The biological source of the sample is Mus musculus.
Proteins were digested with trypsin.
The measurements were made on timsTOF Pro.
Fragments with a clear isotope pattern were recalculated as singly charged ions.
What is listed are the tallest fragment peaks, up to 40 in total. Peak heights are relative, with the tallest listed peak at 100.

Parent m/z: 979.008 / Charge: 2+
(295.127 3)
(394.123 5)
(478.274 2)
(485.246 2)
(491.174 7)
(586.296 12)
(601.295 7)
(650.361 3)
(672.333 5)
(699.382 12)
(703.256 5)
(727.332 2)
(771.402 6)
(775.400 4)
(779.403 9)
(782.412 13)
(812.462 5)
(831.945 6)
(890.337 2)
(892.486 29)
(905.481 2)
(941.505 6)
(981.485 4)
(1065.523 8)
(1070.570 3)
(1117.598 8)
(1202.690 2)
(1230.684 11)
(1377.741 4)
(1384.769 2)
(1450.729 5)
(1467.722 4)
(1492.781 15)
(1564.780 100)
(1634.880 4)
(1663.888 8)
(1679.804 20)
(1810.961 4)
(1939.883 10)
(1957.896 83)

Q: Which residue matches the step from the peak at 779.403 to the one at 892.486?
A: The residue mass of leucine or isoleucine (L/I) is 113.084, which matches the gap of 113.083.

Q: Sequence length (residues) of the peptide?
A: The peptide is 18 residues long.

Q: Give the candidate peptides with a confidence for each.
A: LGGHITAEIPQIFDAVFE, confident, 99%

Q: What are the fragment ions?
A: 295.127 is y(2), 478.274 is b(5), 601.295 is int PQIFD, 650.361 is b(7), 672.333 is int PQIFDA, 727.332 is y(6), 779.403 is b(8), 782.412 is b(15)++, 831.945 is b(16)++, 892.486 is b(9), 905.481 is b(17)++, 1065.523 is y(9), 1117.598 is b(11), 1202.690 is a(12), 1230.684 is b(12), 1377.741 is b(13), 1492.781 is b(14)

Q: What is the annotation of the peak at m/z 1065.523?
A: m/z 1065.523 is due to y(9), that is, the last 9 residues (PQIFDAVFE), charge 1+.

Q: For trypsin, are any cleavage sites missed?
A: Missed cleavages: none.

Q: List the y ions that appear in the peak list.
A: y2, y6 and y9.